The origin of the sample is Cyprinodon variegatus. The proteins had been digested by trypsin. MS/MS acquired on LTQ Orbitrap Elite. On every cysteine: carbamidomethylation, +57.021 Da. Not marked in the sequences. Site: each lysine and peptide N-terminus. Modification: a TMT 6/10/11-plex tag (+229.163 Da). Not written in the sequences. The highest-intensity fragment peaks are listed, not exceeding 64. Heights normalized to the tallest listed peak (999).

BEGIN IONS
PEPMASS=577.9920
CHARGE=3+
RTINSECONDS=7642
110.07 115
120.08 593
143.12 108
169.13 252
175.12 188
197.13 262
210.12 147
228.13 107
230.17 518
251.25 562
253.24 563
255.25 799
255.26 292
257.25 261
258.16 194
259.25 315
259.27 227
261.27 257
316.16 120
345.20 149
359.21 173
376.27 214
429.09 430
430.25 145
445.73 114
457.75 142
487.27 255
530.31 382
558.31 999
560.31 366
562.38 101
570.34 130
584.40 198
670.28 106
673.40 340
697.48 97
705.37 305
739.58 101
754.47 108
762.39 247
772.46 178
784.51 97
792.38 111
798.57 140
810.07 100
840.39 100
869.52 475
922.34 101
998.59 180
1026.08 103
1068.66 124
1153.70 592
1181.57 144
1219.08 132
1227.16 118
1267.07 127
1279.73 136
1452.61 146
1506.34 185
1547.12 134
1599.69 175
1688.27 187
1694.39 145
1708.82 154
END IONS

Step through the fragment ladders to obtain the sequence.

The neutral mass is 1730.954 Da for the 3+ precursor at m/z 577.9920.

y ions: C-terminus first, starting mass water plus a proton (19.018):
y1 175.12: +156.10 = R
y? 560.31: +385.19 = unidentified residues
y? 673.40: +113.09 = L/I
y? 772.46: +99.06 = V
y? 869.52: +97.06 = P
Whole peptide (MH+) minus the last y ion: 862.44 = unidentified residues

b ions read from the N-terminal end; the starting point is a proton (1.007):
b1 359.21: +358.20 = E with the terminal +229.16
b2 430.25: +71.04 = A
b3 487.27: +57.02 = G
b4 558.31: +71.04 = A
b5 705.37: +147.06 = F
b6 762.39: +57.02 = G

The complement of y 869.52 lies 101.06 from b 762.39: T

These singly charged ions give only part of the sequence: EAGAFGTPVL{385.19}R. Mass does not tell L from I, so L stands for either.

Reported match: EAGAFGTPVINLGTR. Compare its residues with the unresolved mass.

385.19 = NLGT (calculated 385.196)
Its calculated mass is 1730.952 Da, and the precursor gives 1730.954.

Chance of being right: 99%
Interpreted peaks: y1 = 175.12, y5 = 560.31, y6 = 673.40, y7 = 772.46, y8 = 869.52, b1 = 359.21, b2 = 430.25, b3 = 487.27, b4 = 558.31, b5 = 705.37, b6 = 762.39, y2-H2O = 258.16, y3-NH3 = 316.16, a4 = 530.31, immonium F = 120.08, cleaved tag = 230.17